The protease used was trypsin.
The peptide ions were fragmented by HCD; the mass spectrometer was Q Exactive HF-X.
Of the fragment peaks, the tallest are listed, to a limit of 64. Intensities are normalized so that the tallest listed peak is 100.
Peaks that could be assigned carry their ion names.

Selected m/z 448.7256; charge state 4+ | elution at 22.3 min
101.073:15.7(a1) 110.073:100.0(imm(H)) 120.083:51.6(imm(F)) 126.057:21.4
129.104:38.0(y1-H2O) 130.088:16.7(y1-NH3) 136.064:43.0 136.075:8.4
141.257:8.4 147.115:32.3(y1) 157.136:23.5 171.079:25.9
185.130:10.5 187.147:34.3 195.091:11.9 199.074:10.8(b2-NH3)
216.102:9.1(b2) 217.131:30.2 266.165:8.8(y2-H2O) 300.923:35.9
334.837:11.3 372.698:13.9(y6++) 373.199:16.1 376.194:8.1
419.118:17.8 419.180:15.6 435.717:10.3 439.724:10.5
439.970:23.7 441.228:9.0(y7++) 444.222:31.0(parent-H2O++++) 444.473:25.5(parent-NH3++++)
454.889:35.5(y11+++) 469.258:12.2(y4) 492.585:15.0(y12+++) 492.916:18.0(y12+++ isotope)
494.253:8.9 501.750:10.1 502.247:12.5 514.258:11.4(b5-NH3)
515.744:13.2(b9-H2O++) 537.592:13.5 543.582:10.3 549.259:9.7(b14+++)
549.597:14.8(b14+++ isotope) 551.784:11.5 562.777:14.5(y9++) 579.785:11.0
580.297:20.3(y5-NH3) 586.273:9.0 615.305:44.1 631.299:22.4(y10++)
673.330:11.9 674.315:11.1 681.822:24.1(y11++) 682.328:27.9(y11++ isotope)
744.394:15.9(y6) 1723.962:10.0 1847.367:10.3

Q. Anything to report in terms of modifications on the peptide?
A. Modifications to report: none.

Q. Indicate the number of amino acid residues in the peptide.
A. 15 residues in total.

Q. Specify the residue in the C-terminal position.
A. Lysine, symbol K.

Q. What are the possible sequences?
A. QSTITHNEHFQANHK
Chance of being right: 99%

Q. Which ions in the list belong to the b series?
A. b2 and b14.